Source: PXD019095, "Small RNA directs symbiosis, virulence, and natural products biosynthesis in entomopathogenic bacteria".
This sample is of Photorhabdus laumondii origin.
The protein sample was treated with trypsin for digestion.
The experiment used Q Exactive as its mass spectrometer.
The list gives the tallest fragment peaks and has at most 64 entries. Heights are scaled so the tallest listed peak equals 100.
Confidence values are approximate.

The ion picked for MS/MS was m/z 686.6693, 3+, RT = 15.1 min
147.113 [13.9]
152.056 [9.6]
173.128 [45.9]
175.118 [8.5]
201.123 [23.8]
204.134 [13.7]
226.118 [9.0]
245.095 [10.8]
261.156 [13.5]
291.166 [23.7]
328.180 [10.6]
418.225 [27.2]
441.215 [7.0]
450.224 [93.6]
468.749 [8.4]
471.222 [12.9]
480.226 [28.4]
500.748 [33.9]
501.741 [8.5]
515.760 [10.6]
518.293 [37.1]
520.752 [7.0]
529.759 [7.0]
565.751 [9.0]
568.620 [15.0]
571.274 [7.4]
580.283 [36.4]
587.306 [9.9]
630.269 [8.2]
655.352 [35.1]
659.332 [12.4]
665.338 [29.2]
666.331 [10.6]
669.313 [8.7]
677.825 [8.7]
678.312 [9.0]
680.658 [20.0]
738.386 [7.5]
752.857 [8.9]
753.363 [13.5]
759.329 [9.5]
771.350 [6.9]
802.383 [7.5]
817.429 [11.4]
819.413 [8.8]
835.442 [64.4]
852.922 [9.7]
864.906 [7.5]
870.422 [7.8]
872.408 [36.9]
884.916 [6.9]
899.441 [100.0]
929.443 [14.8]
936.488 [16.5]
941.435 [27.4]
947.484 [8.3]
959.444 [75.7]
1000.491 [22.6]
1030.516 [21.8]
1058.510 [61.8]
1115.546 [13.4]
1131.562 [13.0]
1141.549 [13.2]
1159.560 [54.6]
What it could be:
1) TVSRPESDSVTPM(ox)HGGISGK: 99%
Precursor error: +0.6 ppm; Explained intensity: 79%; Cleavages seen: 11 of 19; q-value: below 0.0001
Identified fragments:
* 147.113 = y1
* 173.128 = a2
* 201.123 = b2
* 204.134 = y2
* 245.095 = internal-PM(ox)
* 291.166 = y3
* 328.180 = y7^2+
* 418.225 = y9-CH4SO^2+
* 441.215 = y9-H2O^2+
* 450.224 = y9^2+
* 468.749 = y10-CH4SO^2+
* 471.222 = b9-H2O^2+
* 480.226 = b9^2+
* 500.748 = y10^2+
* 518.293 = y6
* 520.752 = b10-H2O^2+
* 529.759 = b10^2+
* 571.274 = b11-H2O^2+
* 580.283 = b11^2+
* 655.352 = y7
* 665.338 = p-CH4SO^3+
* 738.386 = y8-CH4SO
* 802.383 = y8
* 835.442 = y9-CH4SO
* 872.408 = b8
* 899.441 = y9
* 929.443 = y18^2+
* 936.488 = y10-CH4SO
* 941.435 = b9-H2O
* 959.444 = b9
* 1000.491 = y10
* 1030.516 = a10
* 1058.510 = b10
* 1131.562 = a11
* 1141.549 = b11-H2O
* 1159.560 = b11